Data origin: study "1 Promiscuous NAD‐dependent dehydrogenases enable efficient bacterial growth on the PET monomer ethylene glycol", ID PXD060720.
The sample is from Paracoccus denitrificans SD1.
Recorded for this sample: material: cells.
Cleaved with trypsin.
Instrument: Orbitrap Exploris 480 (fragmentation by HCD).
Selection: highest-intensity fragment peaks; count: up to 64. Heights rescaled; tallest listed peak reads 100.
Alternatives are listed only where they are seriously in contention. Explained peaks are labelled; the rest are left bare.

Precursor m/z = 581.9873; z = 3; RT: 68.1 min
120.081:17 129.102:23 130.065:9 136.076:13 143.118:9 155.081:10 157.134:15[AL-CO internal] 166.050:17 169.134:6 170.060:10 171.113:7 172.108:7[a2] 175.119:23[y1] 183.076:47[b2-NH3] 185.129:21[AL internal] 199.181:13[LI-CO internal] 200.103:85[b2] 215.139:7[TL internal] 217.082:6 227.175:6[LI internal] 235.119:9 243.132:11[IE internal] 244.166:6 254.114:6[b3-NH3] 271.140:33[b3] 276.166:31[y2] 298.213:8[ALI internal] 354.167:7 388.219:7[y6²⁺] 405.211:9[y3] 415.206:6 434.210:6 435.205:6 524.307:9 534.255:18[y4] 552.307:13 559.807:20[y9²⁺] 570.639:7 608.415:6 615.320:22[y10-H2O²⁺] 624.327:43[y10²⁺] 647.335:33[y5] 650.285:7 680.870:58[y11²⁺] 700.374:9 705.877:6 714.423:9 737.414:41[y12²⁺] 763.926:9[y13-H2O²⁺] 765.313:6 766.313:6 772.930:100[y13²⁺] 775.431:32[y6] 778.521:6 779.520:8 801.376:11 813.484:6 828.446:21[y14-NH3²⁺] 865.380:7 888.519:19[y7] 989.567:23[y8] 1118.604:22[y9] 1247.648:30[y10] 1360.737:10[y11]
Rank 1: AQALIEETLKLEETR (confidence 99%)
Modifications: none | Molecular formula: C75H130N20O27 | Theoretical neutral mass: 1742.9414 Da | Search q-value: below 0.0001 | Source protein: Alanine--tRNA ligase (alaS, A1AZL6) | Species: Paracoccus denitrificans | Measured neutral mass: 1742.940 Da